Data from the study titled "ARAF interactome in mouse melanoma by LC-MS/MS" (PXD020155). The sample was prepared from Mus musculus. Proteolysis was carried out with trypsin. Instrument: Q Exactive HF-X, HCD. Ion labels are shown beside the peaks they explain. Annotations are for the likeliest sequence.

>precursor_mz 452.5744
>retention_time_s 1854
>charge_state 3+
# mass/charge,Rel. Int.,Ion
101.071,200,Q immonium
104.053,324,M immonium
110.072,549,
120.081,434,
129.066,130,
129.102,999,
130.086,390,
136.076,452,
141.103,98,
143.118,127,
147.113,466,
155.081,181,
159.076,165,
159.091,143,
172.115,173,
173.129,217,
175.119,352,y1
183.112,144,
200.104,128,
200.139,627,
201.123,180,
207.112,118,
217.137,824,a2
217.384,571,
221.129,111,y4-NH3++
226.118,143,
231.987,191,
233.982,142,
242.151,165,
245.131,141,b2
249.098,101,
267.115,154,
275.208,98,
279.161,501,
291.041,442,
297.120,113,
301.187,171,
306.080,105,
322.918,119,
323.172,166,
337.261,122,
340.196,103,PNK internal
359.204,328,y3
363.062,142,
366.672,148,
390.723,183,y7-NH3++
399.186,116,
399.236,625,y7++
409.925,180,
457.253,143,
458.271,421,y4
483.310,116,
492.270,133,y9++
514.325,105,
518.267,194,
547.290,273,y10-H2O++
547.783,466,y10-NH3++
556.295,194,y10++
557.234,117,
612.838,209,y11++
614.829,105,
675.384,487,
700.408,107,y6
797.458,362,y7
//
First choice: MLQADPNKVSPR (confidence 99%)
Mods: none
Calculated mass: 1354.7027 Da
Mass error: -1.0 ppm
Intensity explained: 33%
Organism: Mus musculus